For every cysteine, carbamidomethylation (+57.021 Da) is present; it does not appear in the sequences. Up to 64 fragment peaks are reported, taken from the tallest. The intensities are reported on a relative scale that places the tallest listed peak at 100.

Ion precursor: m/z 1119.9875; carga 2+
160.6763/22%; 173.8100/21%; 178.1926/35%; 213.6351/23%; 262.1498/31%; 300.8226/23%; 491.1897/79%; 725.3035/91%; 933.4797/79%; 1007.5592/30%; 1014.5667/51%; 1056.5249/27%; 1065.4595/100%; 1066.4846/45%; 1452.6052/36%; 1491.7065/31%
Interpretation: SKSEQQVEEEPGWPHPQSC, tentative
Ions assigned: 491.1897 (y4), 725.3035 (y6), 1065.4595 (y9), 1452.6052 (y12)

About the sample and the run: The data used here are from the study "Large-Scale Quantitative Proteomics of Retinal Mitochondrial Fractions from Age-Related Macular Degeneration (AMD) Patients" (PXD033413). The material is from Homo sapiens. Recorded for this sample: material: retinal pigment epithelium, organelle-enriched fraction; clinical group: early AMD (Minnesota Grading System stage 2). The peptides result from digestion with trypsin. MS/MS acquired on Orbitrap Fusion Lumos.